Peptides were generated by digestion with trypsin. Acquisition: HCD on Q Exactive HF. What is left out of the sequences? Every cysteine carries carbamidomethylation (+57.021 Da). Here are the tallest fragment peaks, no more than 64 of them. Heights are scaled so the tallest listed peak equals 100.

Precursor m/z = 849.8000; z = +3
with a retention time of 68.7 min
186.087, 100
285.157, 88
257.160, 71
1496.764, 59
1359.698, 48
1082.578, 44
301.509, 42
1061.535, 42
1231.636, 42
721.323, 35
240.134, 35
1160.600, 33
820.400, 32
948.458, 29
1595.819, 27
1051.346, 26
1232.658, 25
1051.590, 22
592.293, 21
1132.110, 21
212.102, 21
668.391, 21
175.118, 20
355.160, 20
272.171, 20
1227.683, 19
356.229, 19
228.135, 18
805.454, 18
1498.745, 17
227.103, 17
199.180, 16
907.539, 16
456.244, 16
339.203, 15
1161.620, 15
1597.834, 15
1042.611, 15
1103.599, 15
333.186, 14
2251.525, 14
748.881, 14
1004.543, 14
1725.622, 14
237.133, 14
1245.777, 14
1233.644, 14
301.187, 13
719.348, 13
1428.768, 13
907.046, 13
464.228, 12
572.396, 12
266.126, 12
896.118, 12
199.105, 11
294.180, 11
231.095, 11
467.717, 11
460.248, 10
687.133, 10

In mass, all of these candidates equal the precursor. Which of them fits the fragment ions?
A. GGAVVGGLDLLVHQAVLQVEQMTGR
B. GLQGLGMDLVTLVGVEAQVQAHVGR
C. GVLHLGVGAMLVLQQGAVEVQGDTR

A: GGAVVGGLDLLVHQAVLQVEQMTGR. Number of matched b and y ions: 18 for A, 1 for B and 1 for C.

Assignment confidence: very strong, 99%
Marked peaks: y1 175.118, b3 186.087, QV internal 228.135, VH internal 237.133, a4 257.160, HQ internal 266.126, b4 285.157, y3 333.186, y4 464.228, y5 592.293, y6 721.323, y13++ 748.881, y7 820.400, y8 948.458, y9 1061.535, y20++ 1082.578, y21++ 1132.110, y10 1160.600, y11 1231.636, y12 1359.698, y13 1496.764, y14 1595.819